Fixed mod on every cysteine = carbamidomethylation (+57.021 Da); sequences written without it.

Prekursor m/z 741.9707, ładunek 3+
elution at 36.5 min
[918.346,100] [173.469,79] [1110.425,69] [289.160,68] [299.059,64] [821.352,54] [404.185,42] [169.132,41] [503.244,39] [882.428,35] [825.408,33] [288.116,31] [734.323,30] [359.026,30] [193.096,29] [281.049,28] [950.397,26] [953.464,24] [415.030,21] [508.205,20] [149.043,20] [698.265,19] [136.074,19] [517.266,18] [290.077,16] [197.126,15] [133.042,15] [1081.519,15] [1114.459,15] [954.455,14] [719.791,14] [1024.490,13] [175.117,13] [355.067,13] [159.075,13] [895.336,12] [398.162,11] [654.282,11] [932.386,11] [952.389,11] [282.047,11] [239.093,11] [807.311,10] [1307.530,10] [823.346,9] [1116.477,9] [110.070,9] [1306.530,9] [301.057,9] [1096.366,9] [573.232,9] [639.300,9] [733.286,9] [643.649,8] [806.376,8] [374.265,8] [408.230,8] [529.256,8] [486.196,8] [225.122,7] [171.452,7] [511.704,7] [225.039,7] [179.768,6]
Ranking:
1) GYSGAHCGQPVCESGCLN(deam)GGR: 99%
Calculated monoisotopic mass: 2222.8892 Da
Intensity explained: 48%
Cleavages seen: 12 of 20
From protein: Fibrillin-1 (ROHU_027527, A0A498M6Z5)
Location: 263-283
Residues whose order the peaks leave open: G1-H6, G8-Q9, G15-C16
Peak identities:
m/z 918.346: b9
m/z 1110.425: y10
m/z 289.160: y3
m/z 821.352: y8
m/z 404.185: y4
m/z 169.132: int(PV-CO)
m/z 734.323: y7
m/z 193.096: a2
m/z 950.397: y9
m/z 508.205: b10^2+
m/z 136.074: imm Y
m/z 517.266: y5
m/z 290.077: int(CE)
m/z 197.126: int(PV)
m/z 133.042: imm C(cam)
m/z 1114.459: b11
m/z 175.117: y1
m/z 932.386: y9-H2O
m/z 1307.530: y12 13C
m/z 110.070: imm H
m/z 1306.530: y12
m/z 573.232: b6
m/z 733.286: b7
m/z 486.196: int(PVCE)

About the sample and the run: Sampled organism(s): Labeo rohita. Recorded for this sample: material: intestine tissue; treatment: vehicle (PBS injection); time: 48 hours post infection. The peptides result from digestion with trypsin. Note that the data were acquired on Orbitrap Fusion with HCD fragmentation.